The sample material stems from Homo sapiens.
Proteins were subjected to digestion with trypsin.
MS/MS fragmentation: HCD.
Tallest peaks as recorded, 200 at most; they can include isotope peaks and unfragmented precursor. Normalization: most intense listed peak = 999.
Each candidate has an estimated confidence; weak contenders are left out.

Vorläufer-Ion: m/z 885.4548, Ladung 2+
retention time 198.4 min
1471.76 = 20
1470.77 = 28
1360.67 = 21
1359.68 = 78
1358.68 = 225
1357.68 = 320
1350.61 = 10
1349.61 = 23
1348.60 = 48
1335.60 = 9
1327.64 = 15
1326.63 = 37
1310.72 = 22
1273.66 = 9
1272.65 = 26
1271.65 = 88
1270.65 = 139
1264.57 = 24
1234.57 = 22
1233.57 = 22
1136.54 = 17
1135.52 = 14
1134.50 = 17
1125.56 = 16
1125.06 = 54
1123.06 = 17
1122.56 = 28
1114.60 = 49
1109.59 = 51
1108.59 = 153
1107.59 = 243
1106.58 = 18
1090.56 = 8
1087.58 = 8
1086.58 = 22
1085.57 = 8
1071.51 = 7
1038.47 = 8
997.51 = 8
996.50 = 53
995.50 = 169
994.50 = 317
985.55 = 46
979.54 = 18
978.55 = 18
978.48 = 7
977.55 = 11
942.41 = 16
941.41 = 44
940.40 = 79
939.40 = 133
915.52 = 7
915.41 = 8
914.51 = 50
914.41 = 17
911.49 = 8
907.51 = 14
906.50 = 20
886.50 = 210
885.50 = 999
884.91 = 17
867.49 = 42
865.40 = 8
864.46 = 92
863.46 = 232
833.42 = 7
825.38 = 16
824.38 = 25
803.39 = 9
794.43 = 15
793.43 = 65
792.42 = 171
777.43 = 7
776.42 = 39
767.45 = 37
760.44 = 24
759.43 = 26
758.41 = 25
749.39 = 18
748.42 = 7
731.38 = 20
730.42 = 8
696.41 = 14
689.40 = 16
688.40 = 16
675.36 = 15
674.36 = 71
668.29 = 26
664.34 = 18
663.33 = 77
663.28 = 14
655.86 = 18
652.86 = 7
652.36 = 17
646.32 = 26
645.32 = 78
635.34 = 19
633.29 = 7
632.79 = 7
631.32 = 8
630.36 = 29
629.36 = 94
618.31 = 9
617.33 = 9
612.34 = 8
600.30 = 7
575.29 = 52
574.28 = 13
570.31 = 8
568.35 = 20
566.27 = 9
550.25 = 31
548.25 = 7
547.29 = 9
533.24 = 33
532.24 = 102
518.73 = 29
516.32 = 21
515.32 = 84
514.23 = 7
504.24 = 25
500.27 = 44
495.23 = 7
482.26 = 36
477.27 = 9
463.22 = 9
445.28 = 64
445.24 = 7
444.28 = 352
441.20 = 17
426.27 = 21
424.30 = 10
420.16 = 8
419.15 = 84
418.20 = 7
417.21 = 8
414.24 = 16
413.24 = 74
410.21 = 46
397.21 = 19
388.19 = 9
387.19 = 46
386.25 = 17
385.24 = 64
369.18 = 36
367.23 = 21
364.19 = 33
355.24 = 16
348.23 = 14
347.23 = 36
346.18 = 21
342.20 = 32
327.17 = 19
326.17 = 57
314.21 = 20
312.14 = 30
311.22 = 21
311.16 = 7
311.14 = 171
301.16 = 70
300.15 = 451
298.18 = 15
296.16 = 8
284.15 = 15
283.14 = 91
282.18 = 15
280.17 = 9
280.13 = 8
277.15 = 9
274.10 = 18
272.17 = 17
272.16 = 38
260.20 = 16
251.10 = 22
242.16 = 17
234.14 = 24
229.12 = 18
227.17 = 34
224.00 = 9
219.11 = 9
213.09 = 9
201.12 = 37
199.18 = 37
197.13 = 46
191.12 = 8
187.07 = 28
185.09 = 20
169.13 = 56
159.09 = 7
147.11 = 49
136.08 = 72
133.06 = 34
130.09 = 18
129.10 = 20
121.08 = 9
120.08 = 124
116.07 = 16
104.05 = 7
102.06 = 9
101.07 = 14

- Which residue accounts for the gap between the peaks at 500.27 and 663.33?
  The residue matching the gap of 163.06 is tyrosine (Y), residue mass 163.06.

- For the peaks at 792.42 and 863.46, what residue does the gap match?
  Gap 71.04: alanine (A), residue mass 71.04.

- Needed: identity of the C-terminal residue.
  That is lysine (K).

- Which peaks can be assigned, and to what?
  147.11 y1 +K, 260.20 y2 +L, 347.23 y3 +S, 444.28 y4 +P, 515.32 y5 +A, 629.36 y6 +N, 792.42 y7 +Y, 863.46 y8 +A, 994.50 y9 +M, 1107.59 y10 +L, 1270.65 y11 +Y, 1357.68 y12 +S, 1470.77 y13 +I, 187.07 b2 +AD, 300.15 b3 +L, 413.24 b4 +I, 500.27 b5 +S, 663.33 b6 +Y, 776.42 b7 +L, 1326.63 b12, 129.10 y1-H2O, 130.09 y1-NH3, 426.27 y4-H2O, 612.34 y6-NH3, 1090.56 y10-NH3, 482.26 b5-H2O, 645.32 b6-H2O, 758.41 b7-H2O, 272.16 a3, 385.24 a4, 635.34 a6, 748.42 a7, 185.09 internal-PS, 199.18 internal-LI-CO, 201.12 internal-IS, 227.17 internal-LI, 229.12 internal-DL, 251.10 internal-SY, 277.15 internal-YL, 280.17 internal-PSL-H2O, 298.18 internal-PSL, 314.21 internal-LIS, 342.20 internal-DLI, 346.18 internal-ISY-H2O, 364.19 internal-ISY, 477.27 internal-LISY, 495.23 internal-SYLM, 104.05 imm M, 136.08 imm Y, 301.16 b3 iso1, 348.23 y3 iso1, 386.25 a4 iso1, 414.24 b4 iso1, 445.28 y4 iso1, 516.32 y5 iso1, 630.36 y6 iso1, 646.32 b6-H2O iso1, 664.34 b6 iso1, 777.43 b7 iso1, 793.43 y7 iso1, 794.43 y7 iso2, 864.46 y8 iso1, 995.50 y9 iso1, 996.50 y9 iso2, 997.51 y9 iso3, 1108.59 y10 iso1, 1109.59 y10 iso2, 1271.65 y11 iso1, 1272.65 y11 iso2, 1327.64 b12 iso1, 1358.68 y12 iso1, 1359.68 y12 iso2, 1360.67 y12 iso3

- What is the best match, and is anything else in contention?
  {"ADLISYLMAYNAPSLK": 0.99}

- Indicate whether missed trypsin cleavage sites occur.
  Missed sites: 0.